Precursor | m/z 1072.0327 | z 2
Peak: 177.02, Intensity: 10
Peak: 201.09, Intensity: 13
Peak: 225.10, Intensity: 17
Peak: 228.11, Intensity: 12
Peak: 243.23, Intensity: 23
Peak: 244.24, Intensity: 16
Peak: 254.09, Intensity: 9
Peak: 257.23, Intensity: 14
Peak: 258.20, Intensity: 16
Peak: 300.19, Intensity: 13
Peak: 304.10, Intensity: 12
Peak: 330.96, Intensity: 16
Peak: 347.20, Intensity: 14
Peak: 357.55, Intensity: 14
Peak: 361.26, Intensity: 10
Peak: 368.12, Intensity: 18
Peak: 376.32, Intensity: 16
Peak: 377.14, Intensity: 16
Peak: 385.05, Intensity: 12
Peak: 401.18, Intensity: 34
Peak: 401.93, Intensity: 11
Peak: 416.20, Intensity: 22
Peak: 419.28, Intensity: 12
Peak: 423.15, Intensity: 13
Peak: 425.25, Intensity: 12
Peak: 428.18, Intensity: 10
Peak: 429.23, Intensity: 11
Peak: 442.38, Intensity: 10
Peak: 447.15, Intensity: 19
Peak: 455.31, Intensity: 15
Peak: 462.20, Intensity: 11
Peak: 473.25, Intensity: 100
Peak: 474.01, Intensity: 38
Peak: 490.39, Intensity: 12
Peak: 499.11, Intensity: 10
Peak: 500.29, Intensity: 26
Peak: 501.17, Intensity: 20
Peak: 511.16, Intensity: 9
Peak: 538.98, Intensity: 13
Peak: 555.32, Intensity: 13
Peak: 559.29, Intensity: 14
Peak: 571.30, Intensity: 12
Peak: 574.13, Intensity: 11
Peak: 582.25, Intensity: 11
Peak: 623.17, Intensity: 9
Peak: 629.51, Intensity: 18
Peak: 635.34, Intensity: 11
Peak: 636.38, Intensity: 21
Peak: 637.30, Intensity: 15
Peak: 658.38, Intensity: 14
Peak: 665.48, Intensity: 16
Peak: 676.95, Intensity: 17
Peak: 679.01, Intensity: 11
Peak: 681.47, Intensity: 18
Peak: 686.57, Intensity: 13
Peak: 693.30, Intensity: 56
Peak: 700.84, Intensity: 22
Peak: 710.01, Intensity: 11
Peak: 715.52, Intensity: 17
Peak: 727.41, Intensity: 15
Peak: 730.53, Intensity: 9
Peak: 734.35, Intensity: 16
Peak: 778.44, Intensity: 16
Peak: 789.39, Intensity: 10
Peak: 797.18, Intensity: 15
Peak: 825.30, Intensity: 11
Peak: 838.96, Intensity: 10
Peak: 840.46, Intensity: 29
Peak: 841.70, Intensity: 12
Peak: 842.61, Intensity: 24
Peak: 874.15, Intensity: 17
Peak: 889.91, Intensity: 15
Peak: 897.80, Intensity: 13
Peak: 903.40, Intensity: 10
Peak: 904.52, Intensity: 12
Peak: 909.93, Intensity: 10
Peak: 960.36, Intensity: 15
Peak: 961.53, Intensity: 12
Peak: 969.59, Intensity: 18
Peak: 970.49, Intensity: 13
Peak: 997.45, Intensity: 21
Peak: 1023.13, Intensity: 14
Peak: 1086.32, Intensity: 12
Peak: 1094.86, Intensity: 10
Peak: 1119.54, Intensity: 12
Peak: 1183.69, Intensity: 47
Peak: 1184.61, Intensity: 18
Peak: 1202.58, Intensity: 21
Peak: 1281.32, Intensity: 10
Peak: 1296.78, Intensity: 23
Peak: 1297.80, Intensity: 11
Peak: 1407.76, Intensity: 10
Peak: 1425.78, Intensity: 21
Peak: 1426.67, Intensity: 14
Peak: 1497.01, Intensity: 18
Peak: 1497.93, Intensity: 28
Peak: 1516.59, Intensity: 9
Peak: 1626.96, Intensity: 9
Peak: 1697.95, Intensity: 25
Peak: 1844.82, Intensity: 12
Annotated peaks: 225.10 -> b2-H2O, 243.23 -> b2, 257.23 -> y2-H2O, 258.20 -> y2-NH3, 300.19 -> b3, 376.32 -> y3, 419.28 -> a4, 429.23 -> b4-H2O, 447.15 -> b4, 455.31 -> y4-H2O, 473.25 -> y4, 490.39 -> a5, 500.29 -> b5-H2O, 636.38 -> y5, 693.30 -> y6, 840.46 -> y7, 969.59 -> y8, 970.49 -> y8 iso1, 1183.69 -> y10, 1184.61 -> y10 iso1, 1296.78 -> y11, 1297.80 -> y11 iso1, 1407.76 -> y12-H2O, 1425.78 -> y12, 1426.67 -> y12 iso1
Possible sequences:
  ELGFAEAELLTEFGYPTQK 99%
Modified residues: none | Chemical formula: C99H147N21O32 | Explained intensity: 35% | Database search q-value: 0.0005 | Source protein: Transcriptional regulator, AraC family (Ccel_1051, B8I9F1) | Protein positions: 253-271 | Organism: Ruminiclostridium cellulolyticum | Observed mass: 2142.051 Da

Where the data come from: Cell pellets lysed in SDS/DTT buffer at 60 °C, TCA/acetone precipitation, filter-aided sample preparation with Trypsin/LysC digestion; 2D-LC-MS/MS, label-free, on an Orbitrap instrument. The sample: organism: Ruminiclostridium cellulolyticum + Desulfovibrio vulgaris + Methanospirillum hungatei + Methanosaeta concilii; strain: H10 + Hildenborough + JF-1 + GP6; material: cells (quad-culture cell pellet); medium: modified VM medium with 10 g/L cellulose. Digestion: trypsin. Spectra from LTQ Orbitrap Elite, fragmentation method HCD. Low-resolution MS/MS; allow 0.5 m/z on fragment masses.